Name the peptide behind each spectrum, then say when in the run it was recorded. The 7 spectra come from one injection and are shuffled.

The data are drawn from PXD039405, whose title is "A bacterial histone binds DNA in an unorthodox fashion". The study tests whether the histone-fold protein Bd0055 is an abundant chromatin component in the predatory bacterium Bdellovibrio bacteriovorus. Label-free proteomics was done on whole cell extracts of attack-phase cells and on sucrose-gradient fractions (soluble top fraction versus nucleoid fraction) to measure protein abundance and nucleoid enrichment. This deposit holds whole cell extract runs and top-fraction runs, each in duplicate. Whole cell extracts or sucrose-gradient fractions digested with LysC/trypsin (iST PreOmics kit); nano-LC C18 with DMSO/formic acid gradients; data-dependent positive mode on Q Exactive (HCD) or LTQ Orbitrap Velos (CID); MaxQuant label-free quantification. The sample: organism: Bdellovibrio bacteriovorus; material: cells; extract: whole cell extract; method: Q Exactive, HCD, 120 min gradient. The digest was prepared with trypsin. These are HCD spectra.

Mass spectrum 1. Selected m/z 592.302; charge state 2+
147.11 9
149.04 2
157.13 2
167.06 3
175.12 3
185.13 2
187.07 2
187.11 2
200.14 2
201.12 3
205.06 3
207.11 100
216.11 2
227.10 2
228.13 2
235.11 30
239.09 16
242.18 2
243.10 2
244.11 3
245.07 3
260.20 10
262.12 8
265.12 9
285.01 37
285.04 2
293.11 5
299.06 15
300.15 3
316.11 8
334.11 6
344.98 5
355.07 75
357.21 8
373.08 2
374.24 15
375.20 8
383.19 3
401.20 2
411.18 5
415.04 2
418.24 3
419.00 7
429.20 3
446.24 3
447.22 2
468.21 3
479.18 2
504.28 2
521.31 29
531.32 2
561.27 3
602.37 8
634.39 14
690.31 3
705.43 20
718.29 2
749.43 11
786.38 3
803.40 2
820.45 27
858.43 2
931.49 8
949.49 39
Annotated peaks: {"y1": 147.11, "int AL-CO": 157.13, "int AL": 185.13, "int N[+0.9840]A": 187.07, "int NL-CO": 200.14, "a2": 207.11, "int NL": 228.13, "b2": 235.11, "y2-H2O": 242.18, "int EN[+0.9840]": 245.07, "y2": 260.20, "int FN": 262.12, "int YE-CO": 265.12, "int YE": 293.11, "int N[+0.9840]AL": 300.15, "int EN[+0.9840]A": 316.11, "y3-NH3": 357.21, "y3": 374.24, "int LFN": 375.20, "int EN[+0.9840]AL": 429.20, "int ALFN": 446.24, "int N[+0.9840]ALF": 447.22, "b4": 479.18, "y4-NH3": 504.28, "y4": 521.31, "y5": 634.39, "y6": 705.43, "y7": 820.45, "y8-H2O": 931.49, "y8": 949.49}
Candidates:
- AYEN[+0.9840]ALFNLK	firm, 99%
Eluted at 113.8 min

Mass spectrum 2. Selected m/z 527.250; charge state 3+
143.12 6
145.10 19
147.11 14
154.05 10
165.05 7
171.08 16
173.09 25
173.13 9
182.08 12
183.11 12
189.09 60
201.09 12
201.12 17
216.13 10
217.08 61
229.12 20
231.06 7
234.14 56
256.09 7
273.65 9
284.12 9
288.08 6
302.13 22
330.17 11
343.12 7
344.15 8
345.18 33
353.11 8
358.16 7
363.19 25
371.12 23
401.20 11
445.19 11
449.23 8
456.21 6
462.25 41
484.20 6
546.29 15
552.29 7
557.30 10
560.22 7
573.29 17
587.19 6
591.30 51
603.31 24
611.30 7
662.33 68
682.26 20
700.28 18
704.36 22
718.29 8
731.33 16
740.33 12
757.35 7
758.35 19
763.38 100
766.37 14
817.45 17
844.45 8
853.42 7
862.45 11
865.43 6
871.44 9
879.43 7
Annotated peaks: {"y1": 147.11, "y3-H2O²⁺": 173.09, "int TV-CO": 173.13, "int TV-H2O": 183.11, "a2": 189.09, "int AE": 201.09, "int TV": 201.12, "y2-H2O": 216.13, "b2": 217.08, "int LD": 229.12, "int DN[+0.9840]": 231.06, "y2": 234.14, "int TAE-H2O": 284.12, "int DN[+0.9840]G": 288.08, "int TAE": 302.13, "b3": 330.17, "int LDN[+0.9840]": 344.15, "y3-H2O": 345.18, "int ELD": 358.16, "y3": 363.19, "int VTAE": 401.20, "b4": 445.19, "y4": 462.25, "b5": 560.22, "y5-H2O": 573.29, "y5": 591.30, "y6": 662.33, "b7-H2O": 700.28, "b7": 718.29, "y7": 763.38, "y8-H2O": 844.45, "y8": 862.45}
Candidates:
- SELDN[+0.9840]GTVTAEVESK	firm, 98%
Eluted at 84.6 min

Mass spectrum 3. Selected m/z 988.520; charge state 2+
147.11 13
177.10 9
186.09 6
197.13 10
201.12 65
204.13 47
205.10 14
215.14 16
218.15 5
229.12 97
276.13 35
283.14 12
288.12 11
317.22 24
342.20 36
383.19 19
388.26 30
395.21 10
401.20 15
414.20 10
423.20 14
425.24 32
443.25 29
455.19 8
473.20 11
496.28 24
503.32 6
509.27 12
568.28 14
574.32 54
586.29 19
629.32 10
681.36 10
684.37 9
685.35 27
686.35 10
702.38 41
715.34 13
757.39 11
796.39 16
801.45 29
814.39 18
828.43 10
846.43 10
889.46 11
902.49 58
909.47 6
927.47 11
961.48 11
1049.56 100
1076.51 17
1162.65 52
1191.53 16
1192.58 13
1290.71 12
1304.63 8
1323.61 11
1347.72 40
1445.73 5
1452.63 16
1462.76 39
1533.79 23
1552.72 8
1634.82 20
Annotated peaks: {"y1": 147.11, "int GQ": 186.09, "int LT-H2O": 197.13, "a2": 201.12, "y2": 204.13, "int LT": 215.14, "b2": 229.12, "int TAN[+0.9840]": 288.12, "y3": 317.22, "b3": 342.20, "y4": 388.26, "int LTAN[+0.9840]": 401.20, "int N[+0.9840]GQI": 414.20, "b4-H2O": 425.24, "b4": 443.25, "b5-H2O": 496.28, "y6": 574.32, "b6": 629.32, "y7-H2O": 684.37, "y7-NH3": 685.35, "y7": 702.38, "b8-H2O": 796.39, "y8": 801.45, "b8": 814.39, "y9": 902.49, "b9-H2O": 909.47, "b9": 927.47, "y10": 1049.56, "y11": 1162.65, "y12": 1290.71, "y13": 1347.72, "y14-NH3": 1445.73, "y14": 1462.76, "y15": 1533.79, "y16": 1634.82}
Candidates:
- DLLTAN[+0.9840]GQIFTVQGEAIGK	firm, 99%
Eluted at 130.5 min

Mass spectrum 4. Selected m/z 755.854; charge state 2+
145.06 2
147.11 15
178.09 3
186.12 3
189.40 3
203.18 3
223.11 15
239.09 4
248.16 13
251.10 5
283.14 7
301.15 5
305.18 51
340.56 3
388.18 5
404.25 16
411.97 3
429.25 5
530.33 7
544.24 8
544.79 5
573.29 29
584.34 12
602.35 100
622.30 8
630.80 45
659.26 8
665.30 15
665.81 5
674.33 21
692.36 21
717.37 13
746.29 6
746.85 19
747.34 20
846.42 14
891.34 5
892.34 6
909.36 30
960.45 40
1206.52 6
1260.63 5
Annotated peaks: {"y1": 147.11, "int GK": 186.12, "a2": 223.11, "y2": 248.16, "b2": 251.10, "int N[+0.9840]GK": 301.15, "y3": 305.18, "int SN[+0.9840]GK": 388.18, "y4": 404.25, "y10²⁺": 544.79, "y11²⁺": 573.29, "y6-H2O": 584.34, "y6": 602.35, "y12-NH3²⁺": 622.30, "y12²⁺": 630.80, "b6": 665.30, "y13-NH3²⁺": 665.81, "y13²⁺": 674.33, "y7": 717.37, "precursor-H2O²⁺": 746.85, "precursor-NH3²⁺": 747.34, "y8": 846.42, "b8-H2O": 891.34, "b8-NH3": 892.34, "b8": 909.36, "y9": 960.45, "b11": 1206.52, "y12": 1260.63}
Candidates:
- YSN[+0.9840]GKNEDPTVGTK	firm, 99%
Eluted at 38.5 min

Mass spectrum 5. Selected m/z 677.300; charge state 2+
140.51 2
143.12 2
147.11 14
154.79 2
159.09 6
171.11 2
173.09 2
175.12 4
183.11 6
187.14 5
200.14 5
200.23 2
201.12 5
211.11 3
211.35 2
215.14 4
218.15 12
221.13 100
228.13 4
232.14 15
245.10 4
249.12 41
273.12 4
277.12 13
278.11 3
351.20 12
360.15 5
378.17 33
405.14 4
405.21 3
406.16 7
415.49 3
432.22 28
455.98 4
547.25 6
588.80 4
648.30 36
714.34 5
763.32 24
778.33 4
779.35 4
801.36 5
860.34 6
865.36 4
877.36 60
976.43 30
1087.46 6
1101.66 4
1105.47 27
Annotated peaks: {"y1": 175.12, "a2": 221.13, "y2": 232.14, "b2": 249.12, "int FE": 277.12, "b3-H2O": 360.15, "b3": 378.17, "y4": 432.22, "y5": 547.25, "y6": 648.30, "y7": 763.32, "y8-NH3": 860.34, "y8": 877.36, "y9": 976.43, "y10-H2O": 1087.46, "y10": 1105.47}
Candidates:
- TFEVNN[+0.9840]TDAEGR	firm, 99%
Eluted at 65.0 min

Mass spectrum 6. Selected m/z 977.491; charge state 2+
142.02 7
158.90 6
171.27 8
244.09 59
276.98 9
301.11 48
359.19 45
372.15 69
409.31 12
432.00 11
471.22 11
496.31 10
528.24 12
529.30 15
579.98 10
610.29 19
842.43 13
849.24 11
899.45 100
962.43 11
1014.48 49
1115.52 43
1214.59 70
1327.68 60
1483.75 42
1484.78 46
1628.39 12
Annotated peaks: {"b2": 244.09, "b3": 301.11, "y3": 359.19, "b4": 372.15, "b5": 471.22, "b6": 528.24, "y5": 529.30, "b7-NH3": 610.29, "y8": 842.43, "y9": 899.45, "y10": 1014.48, "y11": 1115.52, "y12": 1214.59, "y13": 1327.68, "y15": 1483.75}
Candidates:
- NEGAVGVIVTN[+0.9840]GPESGLPDK	firm, 99%
Eluted at 104.1 min

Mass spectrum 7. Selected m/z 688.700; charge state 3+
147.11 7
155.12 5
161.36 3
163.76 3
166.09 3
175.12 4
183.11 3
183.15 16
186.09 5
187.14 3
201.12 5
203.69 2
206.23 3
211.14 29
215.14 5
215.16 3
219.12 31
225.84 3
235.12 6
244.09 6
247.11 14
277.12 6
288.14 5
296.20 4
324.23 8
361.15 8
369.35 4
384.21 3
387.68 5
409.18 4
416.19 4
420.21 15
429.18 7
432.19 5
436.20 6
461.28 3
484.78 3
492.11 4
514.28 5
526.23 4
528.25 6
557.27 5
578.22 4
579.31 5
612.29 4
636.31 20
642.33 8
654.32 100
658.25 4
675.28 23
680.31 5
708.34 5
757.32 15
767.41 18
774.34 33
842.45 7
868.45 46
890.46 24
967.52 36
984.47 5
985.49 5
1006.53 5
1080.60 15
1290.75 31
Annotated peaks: {"y1": 147.11, "b2-CH4SO": 183.11, "int PL-CO": 183.15, "int NA": 186.09, "int TI-CO": 187.14, "int VT": 201.12, "int PL": 211.14, "int TI": 215.14, "a2": 219.12, "int PH": 235.12, "int NE": 244.09, "b2": 247.11, "int PLI": 324.23, "b3": 361.15, "y7²⁺": 384.21, "y4": 420.21, "int NANE": 429.18, "b4": 432.19, "y5": 557.27, "y6-H2O": 636.31, "y6": 654.32, "b6-NH3": 658.25, "b6": 675.28, "b7-NH3": 757.32, "y7": 767.41, "b7": 774.34, "y8": 868.45, "y9": 967.52, "b9": 984.47, "y10": 1080.60, "y12": 1290.75}
Candidates:
- M[+15.9949]VNANEVPLIVTIPHSGEK	firm, 99%
Eluted at 102.1 min